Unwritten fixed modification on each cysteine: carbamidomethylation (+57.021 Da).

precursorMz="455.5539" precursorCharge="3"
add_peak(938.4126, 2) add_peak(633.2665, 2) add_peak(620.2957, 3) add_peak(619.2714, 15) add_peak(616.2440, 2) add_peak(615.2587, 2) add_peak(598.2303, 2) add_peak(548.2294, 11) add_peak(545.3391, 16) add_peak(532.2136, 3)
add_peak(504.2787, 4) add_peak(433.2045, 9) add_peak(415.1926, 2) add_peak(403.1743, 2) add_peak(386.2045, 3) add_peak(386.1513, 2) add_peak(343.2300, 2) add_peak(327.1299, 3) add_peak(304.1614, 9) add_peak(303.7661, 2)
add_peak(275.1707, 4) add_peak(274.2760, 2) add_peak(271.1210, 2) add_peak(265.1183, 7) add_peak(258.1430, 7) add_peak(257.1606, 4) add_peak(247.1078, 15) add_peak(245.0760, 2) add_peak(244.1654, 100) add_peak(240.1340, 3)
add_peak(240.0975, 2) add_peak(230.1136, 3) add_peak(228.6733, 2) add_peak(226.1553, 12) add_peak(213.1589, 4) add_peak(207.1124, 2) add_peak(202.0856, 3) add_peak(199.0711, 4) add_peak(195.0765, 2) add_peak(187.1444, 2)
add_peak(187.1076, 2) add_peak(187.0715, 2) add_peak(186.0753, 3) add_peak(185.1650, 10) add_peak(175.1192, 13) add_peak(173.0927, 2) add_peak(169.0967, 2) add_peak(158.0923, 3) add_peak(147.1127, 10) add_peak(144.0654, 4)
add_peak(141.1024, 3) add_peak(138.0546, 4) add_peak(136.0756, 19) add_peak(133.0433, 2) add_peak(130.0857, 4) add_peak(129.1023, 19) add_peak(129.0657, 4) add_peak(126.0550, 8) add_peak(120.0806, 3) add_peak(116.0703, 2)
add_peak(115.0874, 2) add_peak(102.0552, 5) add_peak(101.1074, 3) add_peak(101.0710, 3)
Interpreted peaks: 147.1127 y1, 275.1707 y2, 504.2787 y4, 403.1743 b3, 532.2136 b4, 633.2665 b5, 129.1023 y1-H2O, 130.0857 y1-NH3, 257.1606 y2-H2O, 258.1430 y2-NH3, 386.2045 y3-NH3, 271.1210 b2-H2O, 386.1513 b3-NH3, 615.2587 b5-H2O, 616.2440 b5-NH3, 101.1074 a1, 101.0710 Imm-Q, 102.0552 Imm-E, 133.0433 Imm-C(cam)
Peptide candidates:
1) KCNETLDTQQK, very likely, 90%
Modified residues: only the fixed ones
Elemental formula: C54H93N17O22S
Calculated monoisotopic mass: 1363.6402 Da
Backbone bonds with an ion: 6 of 10
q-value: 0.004

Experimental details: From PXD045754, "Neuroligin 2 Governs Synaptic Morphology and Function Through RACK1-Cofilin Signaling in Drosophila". Biological source: Drosophila melanogaster. The sample: extract: affinity pull-down. Protease for the digest: trypsin. The measurements used Q Exactive as the mass spectrometer and HCD for fragmentation.